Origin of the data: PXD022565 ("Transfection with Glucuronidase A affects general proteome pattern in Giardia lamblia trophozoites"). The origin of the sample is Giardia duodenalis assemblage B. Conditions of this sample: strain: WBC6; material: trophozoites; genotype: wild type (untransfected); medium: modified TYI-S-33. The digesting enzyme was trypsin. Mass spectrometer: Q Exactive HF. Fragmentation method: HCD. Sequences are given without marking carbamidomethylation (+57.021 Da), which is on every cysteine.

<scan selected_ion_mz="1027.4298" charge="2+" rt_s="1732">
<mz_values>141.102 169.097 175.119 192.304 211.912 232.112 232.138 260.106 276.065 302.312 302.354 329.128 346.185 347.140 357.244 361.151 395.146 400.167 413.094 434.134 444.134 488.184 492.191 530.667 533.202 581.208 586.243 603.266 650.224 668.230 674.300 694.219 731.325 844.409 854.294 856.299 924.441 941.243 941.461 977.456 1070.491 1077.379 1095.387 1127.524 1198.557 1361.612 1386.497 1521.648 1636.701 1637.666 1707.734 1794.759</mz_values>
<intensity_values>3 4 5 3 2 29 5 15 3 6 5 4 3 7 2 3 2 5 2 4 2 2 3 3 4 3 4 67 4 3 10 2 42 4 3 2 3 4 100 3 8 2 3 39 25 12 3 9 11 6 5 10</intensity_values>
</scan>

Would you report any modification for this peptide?
None to report.

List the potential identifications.
CVSADCYAGEPIGAPCNGR
Estimated confidence: 0.99

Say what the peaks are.
141.102  int AP-CO
169.097  int AP
175.119  y1
232.112  a2
232.138  y2
260.106  b2
276.065  int DC
329.128  b3-H2O
346.185  y3
347.140  b3
400.167  b4-H2O
434.134  int SADC
533.202  b5
586.243  y5-NH3
603.266  y5
674.300  y6
731.325  y7
844.409  y8
856.299  b7
924.441  y9-NH3
941.461  y9
1070.491  y10
1095.387  b10-H2O
1127.524  y11
1198.557  y12
1361.612  y13
1521.648  y14
1636.701  y15
1707.734  y16
1794.759  y17

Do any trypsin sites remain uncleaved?
Missed cleavages: none.